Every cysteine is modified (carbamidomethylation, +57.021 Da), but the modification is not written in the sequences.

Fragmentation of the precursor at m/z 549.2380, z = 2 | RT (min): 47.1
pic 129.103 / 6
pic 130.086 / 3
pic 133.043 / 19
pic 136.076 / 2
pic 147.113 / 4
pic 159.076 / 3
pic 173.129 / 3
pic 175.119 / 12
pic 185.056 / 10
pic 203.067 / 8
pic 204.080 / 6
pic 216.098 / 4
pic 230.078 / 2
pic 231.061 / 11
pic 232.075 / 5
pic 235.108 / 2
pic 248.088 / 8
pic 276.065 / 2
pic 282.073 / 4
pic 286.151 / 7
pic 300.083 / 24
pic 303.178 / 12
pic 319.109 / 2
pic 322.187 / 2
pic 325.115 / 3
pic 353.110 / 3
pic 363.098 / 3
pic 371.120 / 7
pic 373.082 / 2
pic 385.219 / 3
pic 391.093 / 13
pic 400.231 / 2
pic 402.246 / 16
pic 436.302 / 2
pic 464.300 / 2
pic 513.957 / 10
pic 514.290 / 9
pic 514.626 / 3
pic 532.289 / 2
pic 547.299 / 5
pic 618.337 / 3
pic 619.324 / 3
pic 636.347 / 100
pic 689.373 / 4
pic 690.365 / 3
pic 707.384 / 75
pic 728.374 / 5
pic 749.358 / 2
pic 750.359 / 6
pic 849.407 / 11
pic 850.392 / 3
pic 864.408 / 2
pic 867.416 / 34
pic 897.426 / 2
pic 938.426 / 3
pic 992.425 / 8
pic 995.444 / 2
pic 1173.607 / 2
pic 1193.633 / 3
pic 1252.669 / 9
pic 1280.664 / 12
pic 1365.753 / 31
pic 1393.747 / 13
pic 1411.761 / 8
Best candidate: DDCASFVQR - secure
Explained intensity: 61%
Cleavages seen: 6 of 8
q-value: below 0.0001
From protein: Uncharacterized protein (g.31530, A0A1B6GWY4)
Precursor neutral mass: 1096.461 Da
Explained peaks: 133.043 [C(cam) immonium], 175.119 [y1], 203.067 [a2], 204.080 [int CA-CO], 231.061 [b2], 232.075 [int CA], 235.108 [int SF], 276.065 [int DC], 286.151 [y2-NH3], 303.178 [y2], 319.109 [int CAS], 363.098 [a3], 373.082 [b3-H2O], 385.219 [y3-NH3], 391.093 [b3], 402.246 [y3], 532.289 [y4-NH3], 618.337 [y5-H2O], 619.324 [y5-NH3], 636.347 [y5], 689.373 [y6-H2O], 707.384 [y6], 849.407 [y7-H2O], 850.392 [y7-NH3], 867.416 [y7]
Probably mixed in: TGGMSDFPQR, 2+, precursor 548.25. Ions: 159.076 [b2], 216.098 [b3], 400.231 [y3], 547.299 [y4], 749.358 [y6]

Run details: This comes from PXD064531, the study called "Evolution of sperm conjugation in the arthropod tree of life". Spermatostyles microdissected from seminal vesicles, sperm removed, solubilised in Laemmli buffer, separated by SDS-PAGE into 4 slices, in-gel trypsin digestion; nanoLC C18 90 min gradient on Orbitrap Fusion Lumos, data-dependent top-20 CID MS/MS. Sample details: organism: Cuerna striata; material: spermatostyles (pooled from several males); extract: SDS-PAGE gel slice, in-gel tryptic digest; fraction: gel slice 2. Digested with trypsin. Acquired on Orbitrap Fusion Lumos.